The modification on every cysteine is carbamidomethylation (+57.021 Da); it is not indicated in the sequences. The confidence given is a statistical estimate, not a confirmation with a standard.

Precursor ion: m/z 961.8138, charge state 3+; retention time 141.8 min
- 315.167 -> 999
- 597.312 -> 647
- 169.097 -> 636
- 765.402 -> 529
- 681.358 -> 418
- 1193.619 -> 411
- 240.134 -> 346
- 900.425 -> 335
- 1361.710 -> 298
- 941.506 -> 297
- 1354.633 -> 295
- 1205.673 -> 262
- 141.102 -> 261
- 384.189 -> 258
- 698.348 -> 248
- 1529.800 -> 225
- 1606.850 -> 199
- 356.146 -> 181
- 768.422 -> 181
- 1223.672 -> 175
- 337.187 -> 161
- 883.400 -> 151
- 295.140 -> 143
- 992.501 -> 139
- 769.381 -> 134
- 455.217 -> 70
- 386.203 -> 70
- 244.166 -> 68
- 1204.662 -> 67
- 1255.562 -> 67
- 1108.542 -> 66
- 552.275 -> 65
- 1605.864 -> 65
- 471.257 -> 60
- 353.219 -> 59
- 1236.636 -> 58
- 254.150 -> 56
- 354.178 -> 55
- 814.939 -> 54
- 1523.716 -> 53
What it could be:
#1 AVVNEQQMPEEVPAPAPAQEPVQEAPK, 0.90
Modified residues: none | Elemental formula: C125H199N33O43S | Precursor mass error: +2.6 ppm | Intensity explained: 63% | Backbone bonds with an ion: 8 of 26 | Source protein: G/T mismatch-specific thymine DNA glycosylase (TDG, Q13569) | Species: Homo sapiens | Measured neutral mass: 2882.420 Da | Stretches of unproven order: A1-Q7, P9-E11, P13-A14, P15-A16, P17-E20, P21-A25, P26-K27
Matched peaks:
- 315.167 -> 999 = unknown
- 597.312 -> 647 = y11^2
- 169.097 -> 636 = int. PA
- 765.402 -> 529 = y15^2
- 681.358 -> 418 = y13^2
- 1193.619 -> 411 = y11
- 240.134 -> 346 = int. APA
- 900.425 -> 335 = b8
- 1361.710 -> 298 = y13
- 941.506 -> 297 = unknown
- 1354.633 -> 295 = b12
- 1205.673 -> 262 = unknown
- 141.102 -> 261 = int. PA-28
- 384.189 -> 258 = unknown
- 698.348 -> 248 = unknown
- 1529.800 -> 225 = y15
- 1606.850 -> 199 = unknown
- 356.146 -> 181 = int. PEE
- 768.422 -> 181 = y7
- 1223.672 -> 175 = unknown
- 337.187 -> 161 = int. PAPA
- 883.400 -> 151 = b8-17
- 295.140 -> 143 = unknown
- 992.501 -> 139 = y19^2
- 769.381 -> 134 = b7
- 455.217 -> 70 = int. PEEV
- 386.203 -> 70 = unknown
- 244.166 -> 68 = y2
- 1204.662 -> 67 = unknown
- 1255.562 -> 67 = b11
- 1108.542 -> 66 = unknown
- 552.275 -> 65 = unknown
- 1605.864 -> 65 = unknown
- 471.257 -> 60 = unknown
- 353.219 -> 59 = unknown
- 1236.636 -> 58 = unknown
- 254.150 -> 56 = unknown
- 354.178 -> 55 = unknown
- 814.939 -> 54 = y16^2
- 1523.716 -> 53 = unknown

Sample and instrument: The analysed material came from Homo sapiens. Experimental condition: material: cells; strain: 143B.TK- and its rho0 derivative (mixed); method: SILAC labelling, Q Exactive; silac mix: rho0 cells versus parental 143B.TK- cells. Fragmentation type: HCD.